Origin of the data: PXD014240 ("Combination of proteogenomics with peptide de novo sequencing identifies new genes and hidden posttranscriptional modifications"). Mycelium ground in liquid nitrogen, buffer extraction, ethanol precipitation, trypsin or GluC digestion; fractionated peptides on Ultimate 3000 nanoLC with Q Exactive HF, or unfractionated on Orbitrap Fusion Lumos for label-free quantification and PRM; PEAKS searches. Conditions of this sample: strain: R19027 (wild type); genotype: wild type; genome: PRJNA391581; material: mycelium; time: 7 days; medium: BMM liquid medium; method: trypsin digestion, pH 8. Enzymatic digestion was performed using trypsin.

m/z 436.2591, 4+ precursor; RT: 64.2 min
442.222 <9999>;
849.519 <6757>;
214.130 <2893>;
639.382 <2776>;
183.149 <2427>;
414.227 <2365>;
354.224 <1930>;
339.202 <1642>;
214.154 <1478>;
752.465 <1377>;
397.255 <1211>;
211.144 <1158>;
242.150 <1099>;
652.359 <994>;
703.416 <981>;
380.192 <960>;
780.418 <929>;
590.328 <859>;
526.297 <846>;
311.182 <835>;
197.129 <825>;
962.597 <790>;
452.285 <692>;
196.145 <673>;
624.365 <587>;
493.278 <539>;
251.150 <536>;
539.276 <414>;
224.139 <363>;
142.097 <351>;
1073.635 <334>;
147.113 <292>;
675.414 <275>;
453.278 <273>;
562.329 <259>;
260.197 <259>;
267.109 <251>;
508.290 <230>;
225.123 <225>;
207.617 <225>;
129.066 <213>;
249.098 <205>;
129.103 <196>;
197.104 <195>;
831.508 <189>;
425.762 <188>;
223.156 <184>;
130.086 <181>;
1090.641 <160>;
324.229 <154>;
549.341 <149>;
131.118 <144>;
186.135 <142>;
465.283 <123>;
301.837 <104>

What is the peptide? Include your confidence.
RGPMPLQLPILEHLK (99%)

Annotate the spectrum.
442.222	b4
849.519	y7
214.130	b2
639.382	y5
183.149	int(PL-CO)
414.227	a4
339.202	int(PLQ)
214.154	int(LQ-CO)
752.465	y6
397.255	y3
211.144	int(PL)
242.150	int(LQ)
652.359	b6
703.416	int(PILEHL)
380.192	int(LEH)
780.418	b7
590.328	int(PILEH)
526.297	y4
311.182	b3
962.597	y8
452.285	int(PLQL)
624.365	a6
493.278	int(ILEH)
251.150	int(HL)
539.276	b5
1073.635	y9-NH3
147.113	y1
260.197	y2
267.109	int(EH)
508.290	y4-H2O
249.098	int(EH-H2O)
129.103	y1-H2O
197.104	b2-NH3
831.508	y7-H2O
223.156	int(HL-CO)
130.086	y1-NH3
324.229	int(LPI)
549.341	int(PLQLP)
186.135	a2

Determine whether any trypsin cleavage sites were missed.
1, C-terminal to R1.

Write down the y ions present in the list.
y1, y2, y3, y4, y5, y6, y7 and y8.

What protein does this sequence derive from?
Maf-like protein (SMACR_02861, A0A8S8ZX43), residues 33 to 47.

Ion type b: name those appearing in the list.
b2, b3, b4, b5, b6 and b7.